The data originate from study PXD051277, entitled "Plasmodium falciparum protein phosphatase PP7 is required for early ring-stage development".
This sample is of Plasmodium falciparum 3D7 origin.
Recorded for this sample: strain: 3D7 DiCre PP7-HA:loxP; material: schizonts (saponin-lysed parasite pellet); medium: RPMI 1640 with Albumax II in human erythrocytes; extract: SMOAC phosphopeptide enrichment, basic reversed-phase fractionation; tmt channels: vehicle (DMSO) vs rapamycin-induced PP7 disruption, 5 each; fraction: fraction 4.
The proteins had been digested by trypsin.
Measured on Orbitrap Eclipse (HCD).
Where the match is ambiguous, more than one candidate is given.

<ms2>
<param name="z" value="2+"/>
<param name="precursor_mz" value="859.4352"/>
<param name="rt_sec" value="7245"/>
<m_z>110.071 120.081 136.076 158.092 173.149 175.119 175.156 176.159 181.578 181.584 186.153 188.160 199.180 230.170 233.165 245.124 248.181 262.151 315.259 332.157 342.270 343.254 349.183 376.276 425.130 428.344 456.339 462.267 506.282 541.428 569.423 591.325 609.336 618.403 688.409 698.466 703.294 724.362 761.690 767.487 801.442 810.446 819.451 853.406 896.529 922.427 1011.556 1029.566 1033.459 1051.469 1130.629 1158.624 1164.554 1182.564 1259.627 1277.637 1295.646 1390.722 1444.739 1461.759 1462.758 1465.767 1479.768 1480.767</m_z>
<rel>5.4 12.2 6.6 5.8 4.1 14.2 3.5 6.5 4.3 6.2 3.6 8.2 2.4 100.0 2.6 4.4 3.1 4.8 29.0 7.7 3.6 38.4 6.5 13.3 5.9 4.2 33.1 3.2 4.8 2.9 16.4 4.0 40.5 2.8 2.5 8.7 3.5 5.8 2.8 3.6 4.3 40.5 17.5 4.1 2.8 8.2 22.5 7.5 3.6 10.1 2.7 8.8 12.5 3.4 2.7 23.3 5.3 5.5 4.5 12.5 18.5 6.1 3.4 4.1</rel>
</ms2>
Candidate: [+229.1629]-ILIES[+79.9663]EDFISSR
Est. probability: 99%
Alternatives: none found
Elemental formula: C70[13C]4H122N16[15N]O27P | Monoisotopic mass: 1716.8538 Da | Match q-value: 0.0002 | Protein: SNARE associated Golgi protein, putative (PF3D7_1365700, Q8ID52) | Taxon: Plasmodium falciparum | Neutral mass: 1716.856 Da | Stretches of unproven order: none
Labelled peaks:
| m/z | ion |
|---|---|
| 175.119 | y1 |
| 262.151 | y2 |
| 349.183 | y3 |
| 462.267 | y4 |
| 609.336 | y5 |
| 724.362 | y6 |
| 853.406 | y7 |
| 343.254 | b1 |
| 456.339 | b2 |
| 569.423 | b3 |
| 698.466 | b4 |
| 158.092 | y1-NH3 |
| 245.124 | y2-NH3 |
| 332.157 | y3-NH3 |
| 591.325 | y5-H2O |
| 922.427 | y8-H3PO4 |
| 1051.469 | y9-H3PO4 |
| 1164.554 | y10-H3PO4 |
| 1277.637 | y11-H3PO4 |
| 767.487 | b5-H3PO4 |
| 896.529 | b6-H3PO4 |
| 1011.556 | b7-H3PO4 |
| 1158.624 | b8-H3PO4 |
| 315.259 | a1 |
| 428.344 | a2 |
| 541.428 | a3 |
| 810.446 | parent-H3PO4²⁺ |
| 120.081 | imm F |
| 230.170 | cleaved tag |